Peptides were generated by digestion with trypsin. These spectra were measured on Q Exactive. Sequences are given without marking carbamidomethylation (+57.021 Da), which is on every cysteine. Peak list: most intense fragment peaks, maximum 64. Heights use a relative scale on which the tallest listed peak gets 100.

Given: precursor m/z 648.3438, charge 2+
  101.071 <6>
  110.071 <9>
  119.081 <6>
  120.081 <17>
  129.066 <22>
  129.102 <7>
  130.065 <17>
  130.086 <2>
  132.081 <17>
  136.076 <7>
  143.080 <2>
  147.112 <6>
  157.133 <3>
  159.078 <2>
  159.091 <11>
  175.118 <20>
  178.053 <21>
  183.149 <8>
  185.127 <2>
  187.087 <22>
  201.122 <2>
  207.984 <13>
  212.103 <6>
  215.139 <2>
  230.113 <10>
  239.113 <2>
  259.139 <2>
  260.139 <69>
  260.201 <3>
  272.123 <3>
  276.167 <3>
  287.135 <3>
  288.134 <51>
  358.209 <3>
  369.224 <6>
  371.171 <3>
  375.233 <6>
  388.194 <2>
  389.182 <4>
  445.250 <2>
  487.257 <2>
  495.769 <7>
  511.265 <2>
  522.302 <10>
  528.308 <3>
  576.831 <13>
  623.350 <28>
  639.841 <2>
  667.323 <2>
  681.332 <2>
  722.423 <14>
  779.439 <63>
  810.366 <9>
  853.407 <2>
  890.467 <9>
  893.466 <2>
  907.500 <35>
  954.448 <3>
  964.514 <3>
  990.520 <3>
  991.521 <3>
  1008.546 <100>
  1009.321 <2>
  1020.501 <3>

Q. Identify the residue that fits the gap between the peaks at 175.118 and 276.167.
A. gap=101.049; residue=threonine (T); residue mass=101.048

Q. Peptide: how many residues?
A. Length: 11 residues.

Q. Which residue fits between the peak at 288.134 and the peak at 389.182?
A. The observed gap, 101.048, agrees with the residue mass of threonine (T), 101.048.

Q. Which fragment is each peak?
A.
* 101.07 = immonium Q
* 120.08 = immonium F
* 159.09 = immonium W
* 175.12 = y1
* 201.12 = int(VT)
* 212.10 = int(TQ-H2O)
* 230.11 = int(TQ)
* 259.14 = y2-NH3
* 260.14 = a2
* 276.17 = y2
* 287.14 = int(TQG)
* 288.13 = b2
* 358.21 = y3-NH3
* 371.17 = b3-H2O
* 375.23 = y3
* 389.18 = b3
* 445.25 = y8-H2O++
* 495.77 = y9-H2O++
* 522.30 = y4
* 623.35 = y5
* 722.42 = y6
* 779.44 = y7
* 890.47 = y8-NH3
* 907.50 = y8
* 991.52 = y9-NH3
* 1008.55 = y9

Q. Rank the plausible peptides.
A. TWTQGVTFVTR
Estimated confidence: 0.99

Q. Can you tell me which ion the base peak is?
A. The peak at m/z 1008.546 comes from y9, that is, the last 9 residues (TQGVTFVTR), charge 1+.